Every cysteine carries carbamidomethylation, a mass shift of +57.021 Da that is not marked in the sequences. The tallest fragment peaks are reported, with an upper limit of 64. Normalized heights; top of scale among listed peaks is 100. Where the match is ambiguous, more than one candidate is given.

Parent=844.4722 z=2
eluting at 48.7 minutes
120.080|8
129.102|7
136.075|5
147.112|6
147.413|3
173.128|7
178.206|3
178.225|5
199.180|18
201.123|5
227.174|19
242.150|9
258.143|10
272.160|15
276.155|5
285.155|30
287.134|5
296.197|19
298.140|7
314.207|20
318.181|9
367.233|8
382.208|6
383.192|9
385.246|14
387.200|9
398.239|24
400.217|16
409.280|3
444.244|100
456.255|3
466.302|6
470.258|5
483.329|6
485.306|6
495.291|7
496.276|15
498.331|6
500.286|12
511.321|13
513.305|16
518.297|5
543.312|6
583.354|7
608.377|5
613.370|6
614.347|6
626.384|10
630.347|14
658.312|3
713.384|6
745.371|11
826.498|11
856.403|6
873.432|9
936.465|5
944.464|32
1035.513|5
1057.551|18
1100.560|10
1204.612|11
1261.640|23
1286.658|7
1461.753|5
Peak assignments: 147.112 is y1 +K, 276.155 is y2 +E, 444.244 is y4 +PA, 543.312 is y5 +V, 630.347 is y6 +S, 745.371 is y7 +D, 873.432 is y8 +Q, 944.464 is y9 +A, 1057.551 is y10 +L, 1204.612 is y11 +F, 1261.640 is y12 +G, 1461.753 is y14 +SL, 227.174 is b2 +LL, 314.207 is b3 +S, 129.102 is y1-18, 258.143 is y2-18, 856.403 is y8-17, 296.197 is b3-18, 409.280 is b4-18, 466.302 is b5-18, 613.370 is b6-18, 199.180 is a2, 173.128 is int(LS-28), 201.123 is int(LS), 298.140 is int(PAE), 318.181 is int(LGF), 120.080 is F immonium
Best candidate: LLSLGFLAQDSVPAEK
Match confidence: 90%
Elemental formula: C77H126N18O24
Error: +6.3 ppm
Share of listed intensity explained: 54%
Precursor neutral mass: 1686.930 Da
Stretches of unproven order: P13-A14
Likely interfering peptide: ASPFSVESLLSDSPPR (2+), giving 456.255 is y4, 658.312 is y6, 1100.560 is y10, 1286.658 is y12

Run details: The sample: run type: standard; material: synthetic tryptic peptide pool. Instrument: Orbitrap Fusion ETD (fragmentation by HCD). The peptides are synthetic standards.